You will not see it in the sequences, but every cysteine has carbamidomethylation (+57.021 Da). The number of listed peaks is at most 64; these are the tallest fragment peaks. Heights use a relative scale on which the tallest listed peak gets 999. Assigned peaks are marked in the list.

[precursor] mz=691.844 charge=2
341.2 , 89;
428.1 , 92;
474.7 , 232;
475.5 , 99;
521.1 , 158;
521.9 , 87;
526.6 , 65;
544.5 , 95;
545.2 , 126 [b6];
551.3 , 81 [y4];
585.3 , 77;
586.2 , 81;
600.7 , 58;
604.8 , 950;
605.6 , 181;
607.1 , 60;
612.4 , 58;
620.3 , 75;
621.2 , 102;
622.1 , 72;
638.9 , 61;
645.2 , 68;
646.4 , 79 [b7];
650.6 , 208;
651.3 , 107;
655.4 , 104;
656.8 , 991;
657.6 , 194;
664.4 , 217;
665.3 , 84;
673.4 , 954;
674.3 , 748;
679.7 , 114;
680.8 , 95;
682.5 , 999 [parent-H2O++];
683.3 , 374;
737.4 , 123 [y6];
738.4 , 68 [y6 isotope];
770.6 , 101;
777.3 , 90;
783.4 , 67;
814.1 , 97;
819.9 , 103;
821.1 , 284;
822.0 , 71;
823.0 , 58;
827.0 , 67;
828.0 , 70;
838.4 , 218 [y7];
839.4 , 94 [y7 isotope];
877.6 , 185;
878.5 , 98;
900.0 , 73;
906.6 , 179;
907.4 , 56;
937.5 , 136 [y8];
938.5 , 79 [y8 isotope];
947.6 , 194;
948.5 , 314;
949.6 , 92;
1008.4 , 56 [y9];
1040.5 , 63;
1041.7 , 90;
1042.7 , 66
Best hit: DTASAVTSVQEFK (very strong, 99%)
Modified residues: none | Calculated mass: 1381.6725 Da | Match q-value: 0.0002 | Protein match: Uncharacterized protein (CHLRE_13g573450v5, A0A2K3CZU5) | Species: Chlamydomonas reinhardtii | Measured neutral mass: 1381.673 Da

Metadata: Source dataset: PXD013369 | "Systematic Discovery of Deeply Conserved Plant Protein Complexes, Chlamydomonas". Sample from Chlamydomonas reinhardtii. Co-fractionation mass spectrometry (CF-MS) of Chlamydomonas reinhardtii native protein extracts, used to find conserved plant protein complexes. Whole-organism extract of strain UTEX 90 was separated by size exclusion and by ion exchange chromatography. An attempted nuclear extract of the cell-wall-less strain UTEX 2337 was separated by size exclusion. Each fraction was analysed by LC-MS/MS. Recorded for this sample: run type: fraction series; strain: UTEX 2337 (cell wall-less); material: whole cells; extract: nuclear extract (CelLytic PN kit); method: size exclusion fractionation (BioSep-SEC-s4000), Orbitrap Fusion; fraction: 14. Digestion was done with trypsin. Fragment tolerance: 0.5 m/z.